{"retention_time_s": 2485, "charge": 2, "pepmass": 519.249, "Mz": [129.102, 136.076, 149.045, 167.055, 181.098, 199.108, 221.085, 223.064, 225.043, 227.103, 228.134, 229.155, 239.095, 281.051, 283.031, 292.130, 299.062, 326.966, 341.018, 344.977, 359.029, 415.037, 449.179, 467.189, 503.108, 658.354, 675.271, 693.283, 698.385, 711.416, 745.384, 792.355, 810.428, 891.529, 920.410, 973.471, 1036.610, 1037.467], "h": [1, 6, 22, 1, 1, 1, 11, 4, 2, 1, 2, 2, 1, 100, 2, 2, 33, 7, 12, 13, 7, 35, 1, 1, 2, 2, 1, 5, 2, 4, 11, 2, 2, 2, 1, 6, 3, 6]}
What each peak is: 467.189 -> b4, 693.283 -> b6 +PE, 792.355 -> b7 +V, 920.410 -> b8 +Q, 228.134 -> y2-H2O, 449.179 -> b4-H2O, 675.271 -> b6-H2O
Likeliest peptide: EHAEPEVQV
Match confidence: 90%
Other candidates: n/a
Modified residues: none | Theoretical neutral mass: 1036.4825 Da | Matched intensity: 5% | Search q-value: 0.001 | Taxon: Homo sapiens | Measured neutral mass: 1036.483 Da

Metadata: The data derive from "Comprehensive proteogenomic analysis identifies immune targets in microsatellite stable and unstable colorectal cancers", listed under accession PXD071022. The sample was sourced from Homo sapiens. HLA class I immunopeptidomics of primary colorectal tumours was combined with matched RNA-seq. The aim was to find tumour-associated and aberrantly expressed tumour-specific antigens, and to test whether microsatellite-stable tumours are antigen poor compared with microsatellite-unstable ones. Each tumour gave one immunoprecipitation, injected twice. Recorded for this sample: material: primary tumor tissue (colon); clinical group: colorectal adenocarcinoma; extract: HLA class I peptides (W6/32 immunoprecipitation). The peptides under study were measured in the absence of a protease digestion step. Spectra were acquired on Orbitrap Ascend.